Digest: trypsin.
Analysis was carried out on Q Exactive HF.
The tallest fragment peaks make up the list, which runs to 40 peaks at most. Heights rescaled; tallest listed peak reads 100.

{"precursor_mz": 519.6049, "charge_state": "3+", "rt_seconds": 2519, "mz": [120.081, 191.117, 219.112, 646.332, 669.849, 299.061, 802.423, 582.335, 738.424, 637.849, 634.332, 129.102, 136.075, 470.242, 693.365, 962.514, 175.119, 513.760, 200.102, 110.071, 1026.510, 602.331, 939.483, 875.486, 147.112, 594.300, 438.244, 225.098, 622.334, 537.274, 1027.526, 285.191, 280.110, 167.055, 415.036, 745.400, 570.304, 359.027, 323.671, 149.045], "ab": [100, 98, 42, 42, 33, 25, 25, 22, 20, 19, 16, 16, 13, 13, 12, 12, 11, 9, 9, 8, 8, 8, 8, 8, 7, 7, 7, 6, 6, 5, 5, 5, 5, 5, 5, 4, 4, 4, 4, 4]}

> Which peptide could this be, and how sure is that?
AFAGAISHGVPNM(+15.99)IR (0.99)

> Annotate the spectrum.
110.071 is imm(H), 120.081 is imm(F), 175.119 is y1, 191.117 is a2, 200.102 is int(AGA), 219.112 is b2, 225.098 is int(SH), 323.671 is y5++, 438.244 is y8-CH4SO++, 470.242 is y8++, 513.760 is y9++, 570.304 is y10++, 582.335 is y5-CH4SO, 602.331 is y12-CH4SO++, 634.332 is y12++, 637.849 is y13-CH4SO++, 646.332 is y5, 669.849 is y13++, 738.424 is y7-CH4SO, 745.400 is y6, 802.423 is y7, 875.486 is y8-CH4SO, 939.483 is y8, 962.514 is y9-CH4SO, 1026.510 is y9

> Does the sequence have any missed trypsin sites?
No site was missed.